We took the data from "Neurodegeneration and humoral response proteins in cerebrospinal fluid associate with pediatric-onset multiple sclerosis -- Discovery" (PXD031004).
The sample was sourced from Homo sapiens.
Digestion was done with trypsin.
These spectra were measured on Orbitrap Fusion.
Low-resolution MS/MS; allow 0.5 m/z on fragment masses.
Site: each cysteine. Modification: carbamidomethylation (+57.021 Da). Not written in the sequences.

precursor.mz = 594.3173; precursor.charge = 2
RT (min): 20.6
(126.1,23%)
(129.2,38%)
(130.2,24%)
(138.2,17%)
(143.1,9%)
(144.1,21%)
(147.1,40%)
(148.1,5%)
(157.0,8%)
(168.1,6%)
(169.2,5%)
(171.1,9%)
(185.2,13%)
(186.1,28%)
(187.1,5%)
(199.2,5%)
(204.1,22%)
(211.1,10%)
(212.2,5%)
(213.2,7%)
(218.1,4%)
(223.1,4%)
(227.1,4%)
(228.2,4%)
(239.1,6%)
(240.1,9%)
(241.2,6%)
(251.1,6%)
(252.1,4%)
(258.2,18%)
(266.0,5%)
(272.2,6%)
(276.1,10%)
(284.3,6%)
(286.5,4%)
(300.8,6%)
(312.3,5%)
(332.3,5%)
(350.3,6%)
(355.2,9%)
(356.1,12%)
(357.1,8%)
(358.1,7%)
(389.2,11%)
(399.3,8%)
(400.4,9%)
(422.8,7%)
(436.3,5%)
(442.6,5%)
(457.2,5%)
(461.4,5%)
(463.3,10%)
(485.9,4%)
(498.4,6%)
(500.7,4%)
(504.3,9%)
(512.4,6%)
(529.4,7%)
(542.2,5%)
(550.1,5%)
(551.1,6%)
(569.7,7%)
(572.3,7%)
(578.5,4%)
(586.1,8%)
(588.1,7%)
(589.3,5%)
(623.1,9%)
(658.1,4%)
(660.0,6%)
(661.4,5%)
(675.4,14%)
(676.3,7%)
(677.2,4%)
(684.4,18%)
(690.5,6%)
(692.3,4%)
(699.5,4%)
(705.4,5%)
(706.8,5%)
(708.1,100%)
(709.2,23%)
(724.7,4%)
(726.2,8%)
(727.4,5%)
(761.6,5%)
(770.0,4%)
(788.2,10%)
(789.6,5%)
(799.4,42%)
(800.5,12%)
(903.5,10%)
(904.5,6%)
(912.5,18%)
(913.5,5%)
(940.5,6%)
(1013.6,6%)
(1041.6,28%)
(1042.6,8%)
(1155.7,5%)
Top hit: QKGQLEDLEK 95%
Modifications: none | Formula: C50H86N14O19 | Precursor error: +0.6 ppm | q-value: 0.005 | Species: Homo sapiens | Measured neutral mass: 1186.620 Da | Order taken from the database: Q1-E6
Peak identities: 129.2 y1-18; 147.1 y1; 239.1 b2-18; 240.1 b2-17; 258.2 y2-18; 276.1 y2; 389.2 y3; 400.4 b7^2; 504.3 y4; 684.4 b6; 799.4 b7; 800.5 b7 13C; 912.5 b8; 1013.6 a9; 1041.6 b9